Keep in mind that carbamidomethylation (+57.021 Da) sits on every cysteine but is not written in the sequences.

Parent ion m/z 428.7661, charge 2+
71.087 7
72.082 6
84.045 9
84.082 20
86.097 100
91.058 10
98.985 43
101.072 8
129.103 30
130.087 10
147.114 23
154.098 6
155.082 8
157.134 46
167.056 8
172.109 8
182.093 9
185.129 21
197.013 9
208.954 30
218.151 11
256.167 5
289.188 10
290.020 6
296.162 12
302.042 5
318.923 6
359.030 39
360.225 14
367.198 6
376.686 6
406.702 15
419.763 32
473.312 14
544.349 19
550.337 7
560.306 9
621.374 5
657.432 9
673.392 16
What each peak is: y1 +K (147.114), y2 +A (218.151), y3 +A (289.188), y4 +A (360.225), y5 +L (473.312), y6 +A (544.349), y7 +L (657.432), y1-18 (129.103), y1-17 (130.087), b2-18 (182.093), b3-17 (296.162), b4-17 (367.198), b6-18 (550.337), b7-18 (621.374), a1 (101.072), a2 (172.109), precursor-18^2+ (419.763), internal-AL-28 (157.134), internal-AL (185.129), internal-ALA (256.167), imm Q-17 (84.045), imm K-17 (84.082), imm L/I (86.097)
ID: QALALAAAK
P(correct): 99%
Formula: C38H69N11O11
Monoisotopic mass: 855.5178 Da
Share of listed intensity explained: 65%
Measured neutral mass: 855.518 Da

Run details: The protease here was trypsin. Instrument: Q Exactive.